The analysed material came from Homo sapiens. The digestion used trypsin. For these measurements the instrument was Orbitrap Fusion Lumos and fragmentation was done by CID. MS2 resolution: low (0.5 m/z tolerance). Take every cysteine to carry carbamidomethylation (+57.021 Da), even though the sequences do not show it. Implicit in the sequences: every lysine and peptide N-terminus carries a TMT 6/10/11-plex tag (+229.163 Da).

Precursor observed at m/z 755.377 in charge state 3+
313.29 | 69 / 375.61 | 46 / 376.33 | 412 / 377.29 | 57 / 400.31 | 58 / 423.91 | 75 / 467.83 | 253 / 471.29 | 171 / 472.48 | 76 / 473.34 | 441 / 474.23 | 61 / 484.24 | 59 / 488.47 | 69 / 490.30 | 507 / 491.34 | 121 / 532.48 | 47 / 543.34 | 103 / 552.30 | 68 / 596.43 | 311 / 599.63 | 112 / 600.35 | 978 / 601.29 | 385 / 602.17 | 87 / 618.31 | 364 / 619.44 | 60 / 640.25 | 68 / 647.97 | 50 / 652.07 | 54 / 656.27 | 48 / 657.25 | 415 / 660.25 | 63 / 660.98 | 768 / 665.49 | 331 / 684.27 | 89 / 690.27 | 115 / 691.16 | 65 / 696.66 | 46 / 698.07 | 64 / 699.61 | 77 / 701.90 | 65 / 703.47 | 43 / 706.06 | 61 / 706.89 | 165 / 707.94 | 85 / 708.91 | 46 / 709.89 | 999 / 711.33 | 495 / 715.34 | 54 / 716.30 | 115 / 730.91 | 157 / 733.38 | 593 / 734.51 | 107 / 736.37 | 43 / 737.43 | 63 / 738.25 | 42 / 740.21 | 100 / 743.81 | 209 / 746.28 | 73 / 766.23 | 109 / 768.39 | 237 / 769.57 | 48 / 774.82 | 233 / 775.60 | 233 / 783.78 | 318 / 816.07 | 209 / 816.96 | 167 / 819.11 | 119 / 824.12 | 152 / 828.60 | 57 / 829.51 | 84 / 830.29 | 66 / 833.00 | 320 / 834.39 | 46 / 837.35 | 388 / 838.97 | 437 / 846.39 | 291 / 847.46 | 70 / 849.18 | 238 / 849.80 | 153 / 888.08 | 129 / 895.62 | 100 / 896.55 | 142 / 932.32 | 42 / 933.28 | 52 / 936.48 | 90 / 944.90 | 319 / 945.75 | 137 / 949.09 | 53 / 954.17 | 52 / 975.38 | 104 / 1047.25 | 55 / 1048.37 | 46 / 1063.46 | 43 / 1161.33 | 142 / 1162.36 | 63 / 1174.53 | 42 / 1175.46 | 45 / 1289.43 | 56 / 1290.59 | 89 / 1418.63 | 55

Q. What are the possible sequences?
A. AVAEPAS[+79.9663]PEQELDQNK [0.99]

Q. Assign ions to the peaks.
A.
- y1, 376.33
- y1 iso1, 377.29
- b2, 400.31
- b8-H3PO4^2, 467.83
- b3, 471.29
- y2, 490.30
- y2 iso1, 491.34
- b9-H3PO4^2, 532.48
- y7^2, 552.30
- b10-H3PO4^2, 596.43
- b4, 600.35
- b4 iso1, 601.29
- y3, 618.31
- y3 iso1, 619.44
- b11-H3PO4^2, 660.98
- y9^2, 665.49
- b11^2, 709.89
- y4-H2O, 715.34
- y4-NH3, 716.30
- y4, 733.38
- y4 iso1, 734.51
- b12^2, 766.23
- b6, 768.39
- b6 iso1, 769.57
- b13-H3PO4^2, 774.82
- b13^2 or y12-H2O^2, 824.12
- y5-NH3, 829.51
- y12^2, 833.00
- b7-H3PO4, 837.35
- b14-H3PO4^2, 838.97
- y5, 846.39
- y5 iso1, 847.46
- b14^2, 888.08
- b15^2, 944.90
- y6, 975.38
- b9-H3PO4, 1063.46
- b11, 1418.63

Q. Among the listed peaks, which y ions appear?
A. y1, y2, y3, y4, y5, y6, y7, y9 and y12.

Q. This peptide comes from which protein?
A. Proliferation marker protein Ki-67 (MKI67, P46013), residues 302 to 317.

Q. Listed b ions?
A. b2, b3, b4, b6, b11, b12, b14 and b15.